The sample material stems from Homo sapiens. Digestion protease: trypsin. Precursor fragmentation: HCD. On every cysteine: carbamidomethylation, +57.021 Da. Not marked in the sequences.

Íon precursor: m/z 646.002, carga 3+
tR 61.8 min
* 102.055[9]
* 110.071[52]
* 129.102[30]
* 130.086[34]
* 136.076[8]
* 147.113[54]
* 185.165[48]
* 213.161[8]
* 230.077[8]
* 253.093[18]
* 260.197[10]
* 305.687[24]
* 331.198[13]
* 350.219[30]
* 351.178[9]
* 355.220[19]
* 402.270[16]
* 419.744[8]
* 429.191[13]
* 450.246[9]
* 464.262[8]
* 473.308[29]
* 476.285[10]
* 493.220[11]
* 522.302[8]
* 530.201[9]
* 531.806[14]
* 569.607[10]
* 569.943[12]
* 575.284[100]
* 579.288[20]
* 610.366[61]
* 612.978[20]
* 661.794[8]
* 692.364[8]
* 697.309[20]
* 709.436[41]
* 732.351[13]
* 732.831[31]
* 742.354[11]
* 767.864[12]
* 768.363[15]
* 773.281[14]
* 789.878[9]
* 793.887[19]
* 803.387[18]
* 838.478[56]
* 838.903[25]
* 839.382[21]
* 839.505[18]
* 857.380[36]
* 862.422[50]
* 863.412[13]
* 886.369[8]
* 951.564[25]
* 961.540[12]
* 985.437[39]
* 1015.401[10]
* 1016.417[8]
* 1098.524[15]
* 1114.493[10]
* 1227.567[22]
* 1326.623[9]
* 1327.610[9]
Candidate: VIHDNYDQLEVHAAAIK [0.99]
Calculated mass: 1934.9850 Da
Bonds covered: 15 of 16
Taxon: Homo sapiens
Measured neutral mass: 1934.984 Da
Identified fragments:
* 102.055 = imm E
* 110.071 = imm H
* 129.102 = y1-H2O
* 130.086 = y1-NH3
* 136.076 = imm Y
* 147.113 = y1
* 185.165 = a2
* 213.161 = b2
* 230.077 = int. DN
* 253.093 = int. HD
* 260.197 = y2
* 305.687 = y6^2
* 350.219 = b3
* 351.178 = int. HAAA
* 355.220 = y7^2
* 402.270 = y4
* 419.744 = y8^2
* 429.191 = b7^2
* 473.308 = y5
* 476.285 = y9^2
* 493.220 = b8^2
* 530.201 = int. HDNY
* 531.806 = y10-NH3^2
* 575.284 = y15^3
* 579.288 = b5
* 610.366 = y6
* 612.978 = y16^3
* 709.436 = y7
* 732.351 = b12^2
* 742.354 = b6
* 767.864 = b13^2
* 768.363 = b13^2 iso1
* 793.887 = y14^2
* 803.387 = b14^2
* 838.478 = y8
* 838.903 = b15^2
* 857.380 = b7
* 862.422 = y15^2
* 951.564 = y9
* 985.437 = b8
* 1098.524 = b9
* 1227.567 = b10
* 1326.623 = b11